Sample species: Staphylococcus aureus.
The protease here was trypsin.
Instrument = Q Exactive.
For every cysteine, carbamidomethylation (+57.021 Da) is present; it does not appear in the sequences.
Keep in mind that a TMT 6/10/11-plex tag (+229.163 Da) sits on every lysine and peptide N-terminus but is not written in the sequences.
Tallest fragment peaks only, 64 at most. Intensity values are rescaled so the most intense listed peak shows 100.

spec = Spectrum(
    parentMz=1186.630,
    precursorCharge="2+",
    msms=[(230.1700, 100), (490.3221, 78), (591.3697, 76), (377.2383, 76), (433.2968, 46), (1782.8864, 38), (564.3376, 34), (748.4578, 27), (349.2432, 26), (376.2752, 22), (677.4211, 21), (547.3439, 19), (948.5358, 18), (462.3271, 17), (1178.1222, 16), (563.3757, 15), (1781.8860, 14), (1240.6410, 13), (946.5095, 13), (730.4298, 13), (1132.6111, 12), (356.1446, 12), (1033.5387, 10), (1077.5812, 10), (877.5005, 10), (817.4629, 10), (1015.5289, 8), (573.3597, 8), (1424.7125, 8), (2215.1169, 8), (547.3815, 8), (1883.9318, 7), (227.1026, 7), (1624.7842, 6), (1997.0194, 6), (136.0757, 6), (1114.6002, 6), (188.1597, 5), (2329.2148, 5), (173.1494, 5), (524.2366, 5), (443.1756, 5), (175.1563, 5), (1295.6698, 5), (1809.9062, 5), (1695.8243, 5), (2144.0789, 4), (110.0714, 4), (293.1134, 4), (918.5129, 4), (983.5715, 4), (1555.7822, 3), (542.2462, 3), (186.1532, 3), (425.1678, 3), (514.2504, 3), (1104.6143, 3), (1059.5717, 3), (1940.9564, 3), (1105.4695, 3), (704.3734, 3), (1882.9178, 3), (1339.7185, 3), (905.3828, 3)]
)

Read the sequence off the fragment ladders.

The 2+ precursor at m/z 1186.630 corresponds to a neutral mass of 2371.245 Da.

With water plus a proton (19.018) as the starting point, the y ladder from the C-terminus reads:
y1 376.2752: +357.2574 = K(+229.16)
y2 433.2968: +57.0216 = G
y3 564.3376: +131.0408 = M
y4 677.4211: +113.0835 = L/I
y5 748.4578: +71.0367 = A
y6 877.5005: +129.0427 = E
y7 948.5358: +71.0353 = A
y8 1077.5812: +129.0454 = E
y9 1240.6410: +163.0598 = Y
y10 1339.7185: +99.0775 = V
y12 1555.7822: +216.0637 = maybe D + T, or E + S; order not shown
y14 1781.8860: +226.1038 = maybe E + P; order not shown
y15 1882.9178: +101.0318 = T
Subtracting the last y ion from MH+: 489.33 = maybe F + L/I, after taking off the terminal +229.16; order not shown

From the N-terminus, the b series, with one proton (1.007) as its origin:
b1 377.2383: +376.2310 = F with the terminal +229.16
b2 490.3221: +113.0838 = L/I
b3 591.3697: +101.0476 = T
b5 817.4629: +226.0932 = maybe E + P; order not shown
b6 946.5095: +129.0466 = E
b7 1033.5387: +87.0292 = S
b8 1132.6111: +99.0724 = V
b9 1295.6698: +163.0587 = Y
b10 1424.7125: +129.0427 = E
b12 1624.7842: +200.0717 = maybe A + E; order not shown
b13 1695.8243: +71.0401 = A

What the steps support is FLT<226.0932>ESVYEAEALMGK; they leave the rest open. L is written for L/I.

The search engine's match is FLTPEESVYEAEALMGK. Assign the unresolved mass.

PE weighs 226.095, for the gap of 226.0932.
Its calculated mass is 2371.239 Da, and the precursor gives 2371.245.

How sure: 99%
Peak labels: y1 376.2752 | y2 433.2968 | y3 564.3376 | y4 677.4211 | y5 748.4578 | y6 877.5005 | y7 948.5358 | y8 1077.5812 | y9 1240.6410 | y10 1339.7185 | y12 1555.7822 | y14 1781.8860 | y15 1882.9178 | b1 377.2383 | b2 490.3221 | b3 591.3697 | b5 817.4629 | b6 946.5095 | b7 1033.5387 | b8 1132.6111 | b9 1295.6698 | b10 1424.7125 | b12 1624.7842 | b13 1695.8243 | y8-H2O 1059.5717 | b3-H2O 573.3597 | b7-H2O 1015.5289 | b8-H2O 1114.6002 | a1 349.2432 | a2 462.3271 | a3 563.3757 | a6 918.5129 | a8 1104.6143 | parent-NH3++ 1178.1222 | internal PE 227.1026 | internal YE 293.1134 | internal PEE 356.1446 | internal PEES 443.1756 | internal PEESV 542.2462 | immonium Y 136.0757 | intact tag 230.1700